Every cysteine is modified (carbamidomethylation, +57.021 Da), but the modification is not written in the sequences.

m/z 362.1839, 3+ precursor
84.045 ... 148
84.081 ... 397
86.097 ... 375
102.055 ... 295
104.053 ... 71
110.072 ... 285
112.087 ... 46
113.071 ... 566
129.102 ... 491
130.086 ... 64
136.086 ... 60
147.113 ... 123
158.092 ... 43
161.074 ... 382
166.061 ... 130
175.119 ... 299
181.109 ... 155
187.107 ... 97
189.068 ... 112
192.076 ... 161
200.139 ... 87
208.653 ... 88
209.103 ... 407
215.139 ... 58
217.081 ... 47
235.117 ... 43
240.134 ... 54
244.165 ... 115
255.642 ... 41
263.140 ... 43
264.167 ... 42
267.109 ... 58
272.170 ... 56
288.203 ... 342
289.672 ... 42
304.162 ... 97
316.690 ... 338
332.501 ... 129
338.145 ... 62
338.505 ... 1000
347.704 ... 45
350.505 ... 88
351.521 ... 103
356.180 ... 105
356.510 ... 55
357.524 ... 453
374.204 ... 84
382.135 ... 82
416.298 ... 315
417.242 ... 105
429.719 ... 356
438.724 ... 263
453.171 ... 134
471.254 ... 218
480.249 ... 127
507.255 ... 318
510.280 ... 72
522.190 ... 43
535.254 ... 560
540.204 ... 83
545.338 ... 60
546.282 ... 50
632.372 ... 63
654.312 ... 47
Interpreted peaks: 175.12 -> y1+ +R, 288.20 -> y2+ +L, 416.30 -> y3+ +K, 208.65 -> y3++, 545.34 -> y4+ +E, 632.37 -> y5+ +S, 316.69 -> y5++, 374.20 -> y6++ +D, 438.72 -> y7++ +E, 507.26 -> y8++ +H, 338.51 -> y8+++, 209.10 -> b2+ +AH, 338.15 -> b3+ +E, 453.17 -> b4+ +D, 540.20 -> b5+ +S, 158.09 -> y1-NH3+, 200.14 -> y3-NH3++, 264.17 -> y4-H2O++, 429.72 -> y7-H2O++, 522.19 -> b5-H2O+, 181.11 -> a2+, 356.18 -> p-H2O+++, 356.51 -> p-NH3+++, 382.14 -> internal HED, 84.05 -> E-H2O immonium, 84.08 -> K-NH3 immonium, 86.10 -> L/I immonium, 102.06 -> E immonium, 110.07 -> H immonium, 112.09 -> R-NH3 immonium
Best candidate: AHEDSEKLR
Certainty: 99%
Modified residues: none | Chemical formula: C44H73N15O17 | Calculated mass: 1083.5309 Da | Precursor error: -0.9 ppm | Explained intensity: 56% | Bonds covered: 8 of 8 | Organism: Homo sapiens

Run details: Sample from Homo sapiens. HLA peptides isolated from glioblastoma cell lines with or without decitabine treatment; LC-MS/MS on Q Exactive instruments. The sample: material: glioblastoma cell line cells. Frag. method: HCD.